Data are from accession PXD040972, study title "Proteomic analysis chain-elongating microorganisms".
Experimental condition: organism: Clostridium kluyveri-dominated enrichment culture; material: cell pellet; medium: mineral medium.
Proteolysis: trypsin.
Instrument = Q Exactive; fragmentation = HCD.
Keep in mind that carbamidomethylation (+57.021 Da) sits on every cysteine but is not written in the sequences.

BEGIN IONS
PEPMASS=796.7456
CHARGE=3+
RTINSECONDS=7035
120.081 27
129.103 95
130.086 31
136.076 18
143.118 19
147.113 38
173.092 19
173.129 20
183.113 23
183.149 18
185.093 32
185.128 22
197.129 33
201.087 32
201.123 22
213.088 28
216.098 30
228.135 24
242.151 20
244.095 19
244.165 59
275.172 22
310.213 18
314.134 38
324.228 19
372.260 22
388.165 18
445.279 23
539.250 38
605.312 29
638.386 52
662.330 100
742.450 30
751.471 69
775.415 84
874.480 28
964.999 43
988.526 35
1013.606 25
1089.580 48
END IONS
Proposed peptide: EALNEIGIAGMTVTNVLGCGIQK, 90%
Molecular formula: C101H174N28O34S2 | Calculated monoisotopic mass: 2387.2189 Da | Mass error: -1.6 ppm | Backbone bonds with an ion: 10 of 22 | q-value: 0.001
Fragment annotation: 147.11 y1 | 275.17 y2 | 445.28 y4 | 605.31 y5 | 662.33 y6 | 775.42 y7 | 874.48 y8 | 988.53 y9 | 1089.58 y10 | 201.09 b2 | 129.10 y1-H2O | 130.09 y1-NH3 | 539.25 b5-H2O | 173.09 a2 | 242.15 internal GIA | 388.17 internal LGCG